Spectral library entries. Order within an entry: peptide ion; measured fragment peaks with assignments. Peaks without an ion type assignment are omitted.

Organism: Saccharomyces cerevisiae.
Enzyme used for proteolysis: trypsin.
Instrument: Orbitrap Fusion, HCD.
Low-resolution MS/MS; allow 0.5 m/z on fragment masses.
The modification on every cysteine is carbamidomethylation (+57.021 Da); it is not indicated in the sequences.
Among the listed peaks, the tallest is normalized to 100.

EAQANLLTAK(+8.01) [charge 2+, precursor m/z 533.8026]
155.0 80 y1
173.1 37 a2
183.0 54 b2-H2O
201.1 19 b2
226.1 37 y2
311.1 91 b3-H2O
327.2 80 y3
329.1 11 b3
382.2 28 b4-H2O
440.2 46 y4
496.2 22 b5-H2O
514.2 8 b5
553.3 31 y5
554.2 10 y5 isotope
609.2 16 b6-H2O
667.4 56 y6
668.4 26 y6 isotope
738.4 100 y7
739.4 44 y7 isotope
849.5 22 y8-NH3
866.5 35 y8
867.5 20 y8 isotope
P(correct): 99%

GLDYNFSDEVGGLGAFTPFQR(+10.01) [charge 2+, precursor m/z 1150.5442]
120.1 19 F immonium
136.0 49 Y immonium
185.1 31 y1
286.1 30 b3
313.2 16 y2
442.2 29 y3-H2O
546.2 19 b5-NH3
557.2 100 y4
558.3 26 y4 isotope
658.4 39 y5
659.3 19 y5 isotope
710.3 20 b6
805.3 28 y6
876.5 29 y7
933.4 67 y8
934.4 20 y8 isotope
1046.5 18 y9
1103.5 21 y10
1104.5 16 y10 isotope
1160.6 46 y11
1161.6 25 y11 isotope
P(correct): 99%